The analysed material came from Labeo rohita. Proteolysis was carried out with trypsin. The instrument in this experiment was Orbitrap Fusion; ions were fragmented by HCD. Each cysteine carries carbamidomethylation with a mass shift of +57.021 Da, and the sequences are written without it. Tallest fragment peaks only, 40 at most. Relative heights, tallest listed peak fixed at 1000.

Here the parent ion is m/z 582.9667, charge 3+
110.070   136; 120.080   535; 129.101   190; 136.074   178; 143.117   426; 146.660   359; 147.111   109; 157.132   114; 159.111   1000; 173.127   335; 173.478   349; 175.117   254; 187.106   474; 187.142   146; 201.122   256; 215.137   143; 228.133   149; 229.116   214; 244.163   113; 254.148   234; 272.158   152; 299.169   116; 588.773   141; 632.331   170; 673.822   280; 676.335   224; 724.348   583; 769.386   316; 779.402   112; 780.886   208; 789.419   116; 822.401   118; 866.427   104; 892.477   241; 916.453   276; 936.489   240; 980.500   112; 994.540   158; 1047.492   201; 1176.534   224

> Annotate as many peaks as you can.
y1 +R (175.117), y5 (632.331), y6 +H (769.386), y7 +F (916.453), y8 +M (1047.492), y9 +E (1176.534), y9 2+ (588.773), y11 2+ +GI (673.822), y12 2+ +T (724.348), y13 2+ +I (780.886), b2 +SV (187.106), a2 (159.111), int(SL-CO) (173.127), int(IT-CO) (187.142), int(SL) (201.122), int(IT) (215.137), int(ITG-H2O) (254.148), int(ITG) (272.158), imm H (110.070), imm F (120.080)

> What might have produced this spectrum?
{"SVITGIEMFHQSLER": "very strong, 99%"}

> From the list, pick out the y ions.
y1, y5, y6, y7, y8, y9, y11, y12 and y13.